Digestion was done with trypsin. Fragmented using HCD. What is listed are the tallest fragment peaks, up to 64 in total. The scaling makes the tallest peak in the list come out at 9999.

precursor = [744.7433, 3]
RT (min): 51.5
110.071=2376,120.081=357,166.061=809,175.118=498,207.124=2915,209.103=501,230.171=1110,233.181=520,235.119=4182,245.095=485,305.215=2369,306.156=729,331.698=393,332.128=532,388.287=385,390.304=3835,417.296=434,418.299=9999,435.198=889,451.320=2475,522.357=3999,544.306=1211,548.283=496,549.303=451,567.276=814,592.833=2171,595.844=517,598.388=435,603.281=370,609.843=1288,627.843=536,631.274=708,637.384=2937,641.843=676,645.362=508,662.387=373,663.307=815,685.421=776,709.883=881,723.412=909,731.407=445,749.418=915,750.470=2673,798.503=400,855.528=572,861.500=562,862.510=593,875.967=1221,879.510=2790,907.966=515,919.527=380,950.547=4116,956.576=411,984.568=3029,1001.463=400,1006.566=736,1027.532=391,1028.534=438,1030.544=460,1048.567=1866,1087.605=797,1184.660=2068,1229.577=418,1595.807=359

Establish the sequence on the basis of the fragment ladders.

The precursor at m/z 744.7433, charge 3+, has a neutral mass of 2231.208 Da.

y ladder, read from the C-terminal end, beginning with water plus a proton (19.018):
y1 451.320: +432.302 = K(+304.21)
y2 522.357: +71.037 = A
y3 637.384: +115.027 = D
y4 750.470: +113.086 = L/I
y5 879.510: +129.040 = E
y6 950.547: +71.037 = A
y7 1087.605: +137.058 = H
y8 1184.660: +97.055 = P
Beyond the last y ion, up to the whole peptide (MH+): 1047.56 = an unresolved gap

Take a proton (1.007) as the start and read the b series from the N-terminus:
b1 418.299: +417.292 = L/I with the terminal +304.21
b3 662.387: +244.088 = a gap consistent with D + E, or M(+15.99) + P
b4 749.418: +87.031 = S
b5 862.510: +113.092 = L/I
b6 919.527: +57.017 = G
b7 1048.567: +129.040 = E

Putting the steps together: (tmtpro)-L[244.088 Da]SLGEPHAELDAK(tmtpro). This is not a full sequence. Read L as L or I.

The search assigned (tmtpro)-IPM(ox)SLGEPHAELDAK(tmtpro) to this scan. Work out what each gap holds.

PM(ox) weighs 244.088, for the gap of 244.088.
Calculated mass 2231.212 Da; observed 2231.208 Da.

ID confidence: 0.99
Assignments: 110.071 -> H immonium; 207.124 -> int(PH-CO); 209.103 -> int(HA); 235.119 -> int(PH); 245.095 -> int(PM(ox)); 305.215 -> whole tag; 306.156 -> int(PHA); 332.128 -> int(PM(ox)S); 390.304 -> a1; 418.299 -> b1; 435.198 -> int(EPHA); 451.320 -> y1; 522.357 -> y2; 544.306 -> y7(2+); 548.283 -> int(PHAEL); 592.833 -> y8(2+); 598.388 -> b3-CH4SO; 631.274 -> int(PM(ox)SLGE); 637.384 -> y3; 641.843 -> b9(2+); 662.387 -> b3; 663.307 -> int(PHAELD); 685.421 -> b4-CH4SO; 723.412 -> p-CH4SO(3+); 731.407 -> b4-H2O; 749.418 -> b4; 750.470 -> y4; 798.503 -> b5-CH4SO; 855.528 -> b6-CH4SO; 861.500 -> y5-H2O; 862.510 -> b5; 875.967 -> y14-CH4SO(2+); 879.510 -> y5; 907.966 -> y14(2+); 919.527 -> b6; 950.547 -> y6; 984.568 -> b7-CH4SO; 1048.567 -> b7; 1087.605 -> y7; 1184.660 -> y8